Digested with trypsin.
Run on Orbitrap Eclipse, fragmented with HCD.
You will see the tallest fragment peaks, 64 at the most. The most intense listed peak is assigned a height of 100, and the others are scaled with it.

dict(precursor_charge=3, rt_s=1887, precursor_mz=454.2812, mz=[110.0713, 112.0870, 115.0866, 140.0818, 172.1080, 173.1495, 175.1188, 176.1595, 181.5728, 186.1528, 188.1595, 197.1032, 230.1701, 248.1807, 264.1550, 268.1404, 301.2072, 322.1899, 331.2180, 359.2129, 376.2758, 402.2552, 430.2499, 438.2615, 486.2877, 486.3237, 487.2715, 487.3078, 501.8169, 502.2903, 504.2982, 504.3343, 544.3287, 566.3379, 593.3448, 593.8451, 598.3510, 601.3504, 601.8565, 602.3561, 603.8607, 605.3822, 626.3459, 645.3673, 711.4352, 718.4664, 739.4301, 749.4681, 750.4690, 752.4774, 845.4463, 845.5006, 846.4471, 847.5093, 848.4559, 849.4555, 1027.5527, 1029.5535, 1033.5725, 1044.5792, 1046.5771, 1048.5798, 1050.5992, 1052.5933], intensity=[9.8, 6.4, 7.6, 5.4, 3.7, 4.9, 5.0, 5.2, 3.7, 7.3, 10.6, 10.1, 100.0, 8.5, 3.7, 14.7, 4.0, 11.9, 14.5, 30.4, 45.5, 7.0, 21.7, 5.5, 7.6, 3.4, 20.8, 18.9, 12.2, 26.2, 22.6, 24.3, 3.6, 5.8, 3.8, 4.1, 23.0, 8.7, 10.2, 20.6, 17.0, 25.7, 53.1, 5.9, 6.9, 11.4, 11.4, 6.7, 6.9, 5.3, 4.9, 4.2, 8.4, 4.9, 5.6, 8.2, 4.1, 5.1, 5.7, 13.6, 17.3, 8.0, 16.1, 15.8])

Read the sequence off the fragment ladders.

Precursor at m/z 454.2812 and 3+, hence neutral mass 1359.822 Da.

From the C-terminus, the y series, with water plus one proton (19.018) as its origin:
y1 376.2758: +357.2580 = K(+229.16)
y2 504.3343: +128.0585 = Q
y3 605.3822: +101.0479 = T
y4 718.4664: +113.0842 = L/I
Gap between the last y ion and the whole peptide (MH+): 642.36 = an unassigned stretch

b series read N-terminus first; origin at a proton (1.007):
b1 359.2129: +358.2056 = E with the terminal +229.16
b2 430.2499: +71.0370 = A
b3 487.2715: +57.0216 = G

The complement of y 718.4664 lies 156.10 from b 487.2715: R

The peptide that matches is [+229.1629]-EAGRLTQK[+229.1629], with a calculated mass of 1359.824 Da. The mass differences alone cannot distinguish L from I.

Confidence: firm
Annotation:
230.1701	intact tag
626.3459	b(4)-NH3+
376.2758	y(1)+
359.2129	b(1)+
605.3822	y(3)+
504.3343	y(2)+
430.2499	b(2)+
487.2715	b(3)+
487.3078	y(2)-NH3+
331.2180	a(1)+
501.8169	y(7)++
322.1899	b(4)++
739.4301	b(5)-NH3+
718.4664	y(4)+
402.2552	a(2)+
112.0870	R-NH3 immonium
486.3237	y(2)-H2O+